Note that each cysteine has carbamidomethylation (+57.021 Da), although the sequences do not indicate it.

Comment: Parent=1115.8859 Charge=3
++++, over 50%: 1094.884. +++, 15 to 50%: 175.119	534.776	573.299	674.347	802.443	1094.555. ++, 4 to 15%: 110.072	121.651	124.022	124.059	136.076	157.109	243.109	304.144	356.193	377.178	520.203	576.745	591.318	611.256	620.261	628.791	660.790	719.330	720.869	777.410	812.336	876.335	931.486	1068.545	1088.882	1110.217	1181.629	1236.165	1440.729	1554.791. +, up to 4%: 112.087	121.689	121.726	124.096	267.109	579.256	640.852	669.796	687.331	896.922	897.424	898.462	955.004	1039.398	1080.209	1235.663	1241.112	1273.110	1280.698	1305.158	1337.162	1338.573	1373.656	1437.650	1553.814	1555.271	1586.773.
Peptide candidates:
1. RM[Oxidation]PCAEDYLSVVLNQLCVLHEKTPVSDR	almost certain
Formula: C142H233N41O46S3 | Monoisotopic mass: 3344.6316 Da | Precursor error: +1.3 ppm | Bonds covered: 19 of 27 | Order not fixed by the main ion series: R1-M2, P3-D7, N14-Q15, P24-V25, S26-D27
Assigned peaks:
m/z 110.072: immonium H
m/z 112.087: immonium R-NH3
m/z 136.076: immonium Y
m/z 157.109: y1-H2O
m/z 175.119: y1
m/z 243.109: int(NQ)
m/z 267.109: int(HE)
m/z 304.144: b2
m/z 356.193: int(LNQ)
m/z 377.178: y3
m/z 520.203: b8++
m/z 534.776: y9++
m/z 573.299: y5
m/z 576.745: b9++
m/z 591.318: y10++
m/z 611.256: b10-H2O++
m/z 620.261: b10++
m/z 640.852: y11++
m/z 660.790: b11-H2O++
m/z 669.796: b11++
m/z 674.347: y6
m/z 719.330: b12++
m/z 720.869: y12++
m/z 777.410: y13++
m/z 802.443: y7
m/z 812.336: b7-CH4SO
m/z 876.335: b7
m/z 896.922: b15++
m/z 897.424: b15++ isotope
m/z 898.462: y15++
m/z 931.486: y8
m/z 955.004: y16++
m/z 1039.398: b8
m/z 1068.545: y9
m/z 1094.555: p-CH4SO+++
m/z 1110.217: p-NH3+++
m/z 1181.629: y10
m/z 1235.663: y21++
m/z 1236.165: y21++ isotope
m/z 1280.698: y11
m/z 1338.573: b11
m/z 1373.656: b12-CH4SO
m/z 1437.650: b12
m/z 1440.729: y12
m/z 1553.814: y13
m/z 1586.773: y27-NH3++

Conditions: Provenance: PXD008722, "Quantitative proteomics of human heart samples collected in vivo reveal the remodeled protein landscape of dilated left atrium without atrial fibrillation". Sample organism: Homo sapiens. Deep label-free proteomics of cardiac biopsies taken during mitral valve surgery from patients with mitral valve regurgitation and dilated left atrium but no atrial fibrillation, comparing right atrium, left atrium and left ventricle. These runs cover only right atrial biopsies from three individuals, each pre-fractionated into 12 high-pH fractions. Experimental condition: material: right atrium biopsy; clinical group: mitral valve regurgitation; fraction: 6. The digesting enzyme was trypsin. The instrument in this experiment was Q Exactive; ions were fragmented by HCD.